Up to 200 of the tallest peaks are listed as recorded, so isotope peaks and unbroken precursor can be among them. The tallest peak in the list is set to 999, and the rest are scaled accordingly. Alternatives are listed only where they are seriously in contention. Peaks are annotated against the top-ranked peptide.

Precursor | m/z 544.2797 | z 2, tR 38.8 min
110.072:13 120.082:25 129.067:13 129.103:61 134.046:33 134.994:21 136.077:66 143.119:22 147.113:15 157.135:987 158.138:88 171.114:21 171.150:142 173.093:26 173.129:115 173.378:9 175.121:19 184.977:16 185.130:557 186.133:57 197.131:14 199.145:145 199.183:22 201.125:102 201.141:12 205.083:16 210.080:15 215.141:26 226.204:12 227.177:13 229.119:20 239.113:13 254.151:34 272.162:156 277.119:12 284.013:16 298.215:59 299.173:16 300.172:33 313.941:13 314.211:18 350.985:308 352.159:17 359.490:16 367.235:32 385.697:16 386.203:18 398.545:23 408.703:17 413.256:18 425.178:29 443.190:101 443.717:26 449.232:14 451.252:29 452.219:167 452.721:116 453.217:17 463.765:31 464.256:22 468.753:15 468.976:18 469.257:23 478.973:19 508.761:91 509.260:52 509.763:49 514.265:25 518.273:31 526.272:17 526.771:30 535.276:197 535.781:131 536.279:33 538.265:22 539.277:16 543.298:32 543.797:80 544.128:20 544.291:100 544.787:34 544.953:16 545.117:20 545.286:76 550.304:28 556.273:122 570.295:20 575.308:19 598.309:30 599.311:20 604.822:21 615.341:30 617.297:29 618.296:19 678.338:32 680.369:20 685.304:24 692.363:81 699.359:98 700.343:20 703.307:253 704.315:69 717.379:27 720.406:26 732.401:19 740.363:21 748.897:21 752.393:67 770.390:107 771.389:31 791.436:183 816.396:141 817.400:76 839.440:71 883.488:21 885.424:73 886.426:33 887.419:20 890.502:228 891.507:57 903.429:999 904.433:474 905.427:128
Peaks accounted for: 134.046: y1, 205.083: y2, 443.190: y4, 556.273: y5, 703.307: y6, 352.159: y6++, 816.396: y7, 408.703: y7++, 903.429: y8, 452.219: y8++, 508.761: y9++, 185.130: b2, 272.162: b3, 425.178: y4-H2O, 538.265: y5-H2O, 685.304: y6-H2O, 752.393: y7-CH4SO, 885.424: y8-H2O, 254.151: b3-H2O, 367.235: b4-H2O, 468.753: b9-H2O++, 157.135: a2, 535.276: precursor-H2O++, 173.093: TA internal, 173.129: LS-CO internal, 201.125: LS internal, 314.211: LSL internal, 110.072: imm H, 158.138: a2 isotope, 186.133: b2 isotope, 452.721: y8++ isotope, 509.260: y9++ isotope, 509.763: y9++ 2nd isotope, 535.781: precursor-H2O++ isotope, 536.279: precursor-H2O++ 2nd isotope, 704.315: y6 isotope, 817.400: y7 isotope, 886.426: y8-H2O isotope, 904.433: y8 isotope
Candidates, best first:
- ALSLM[Oxidation]LHTAD (confidence 99%)
PTMs: oxidation on M5
Molecular formula: C46H78N12O16S
Theoretical neutral mass: 1086.5379 Da
Error: +6.3 ppm
Explained intensity: 62%
Protein: Dual specificity calcium/calmodulin-dependent 3',5'-cyclic nucleotide phosphodiesterase 1C (PDE1C, Q14123)
Position in protein: 367-376
Taxon: Homo sapiens
Observed mass: 1086.545 Da
Residues the ladder does not order: H7-T8

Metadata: The material is from Homo sapiens. Ions fragmented via HCD.